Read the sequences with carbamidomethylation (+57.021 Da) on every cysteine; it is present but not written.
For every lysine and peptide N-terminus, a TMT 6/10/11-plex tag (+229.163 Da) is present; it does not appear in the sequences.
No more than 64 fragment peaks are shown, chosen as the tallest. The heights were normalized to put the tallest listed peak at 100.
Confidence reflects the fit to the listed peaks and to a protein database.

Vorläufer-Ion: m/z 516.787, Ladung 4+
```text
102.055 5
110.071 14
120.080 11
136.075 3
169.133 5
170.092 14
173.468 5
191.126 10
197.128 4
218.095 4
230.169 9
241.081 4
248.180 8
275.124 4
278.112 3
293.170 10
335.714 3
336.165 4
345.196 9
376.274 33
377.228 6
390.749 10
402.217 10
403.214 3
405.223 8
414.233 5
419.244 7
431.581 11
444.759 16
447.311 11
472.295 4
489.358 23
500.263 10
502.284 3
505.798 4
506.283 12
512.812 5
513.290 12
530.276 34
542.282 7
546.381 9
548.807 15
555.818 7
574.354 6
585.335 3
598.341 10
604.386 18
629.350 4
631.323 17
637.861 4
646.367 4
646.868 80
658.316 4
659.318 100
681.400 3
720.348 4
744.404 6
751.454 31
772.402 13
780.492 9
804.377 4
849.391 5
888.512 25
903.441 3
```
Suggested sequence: N[Deamidated]GQELPVAHHFDLK (prob. 99%)
Molecular formula: C88[13C]8H148N22[15N]2O26 | Calculated monoisotopic mass: 2063.1206 Da | Bond coverage: 13 of 13 | Protein match: Uncharacterized protein (CTHT_0051550, G0SDF0) | Location: 442-455 | Species: Chaetomium thermophilum | Observed mass: 2063.119 Da | Stretches of unproven order: none
Annotation: 659.318 b4 | 646.868 y9 2+ | 530.276 b3 | 376.274 y1 | 751.454 y4 | 888.512 y5 | 489.358 y2 | 604.386 y3 | 631.323 a4 | 444.759 y5 2+ | 548.807 y7 2+ | 110.071 immonium H | 772.402 b5 | 513.290 y6 2+ | 431.581 y9 3+ | 120.080 immonium F | 598.341 y8 2+ | 402.217 b2 | 345.196 b1 | 230.169 whole tag | 405.223 int(PVAH) | 542.282 int(PVAHH) | 744.404 a5 | 169.133 int(PV-CO) | 102.055 immonium E | 637.861 y9-H2O 2+ | 197.128 int(PV) | 275.124 int(HH) | 502.284 a3

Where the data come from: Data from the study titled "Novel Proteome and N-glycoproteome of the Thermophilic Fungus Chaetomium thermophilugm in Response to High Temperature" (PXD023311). Sampled organism(s): Thermochaetoides thermophila. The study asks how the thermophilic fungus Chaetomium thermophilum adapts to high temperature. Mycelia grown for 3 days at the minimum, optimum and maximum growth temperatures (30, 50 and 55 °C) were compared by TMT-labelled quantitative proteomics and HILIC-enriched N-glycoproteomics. The proteins had been digested by trypsin. Note that the data were acquired on Q Exactive Plus with HCD fragmentation.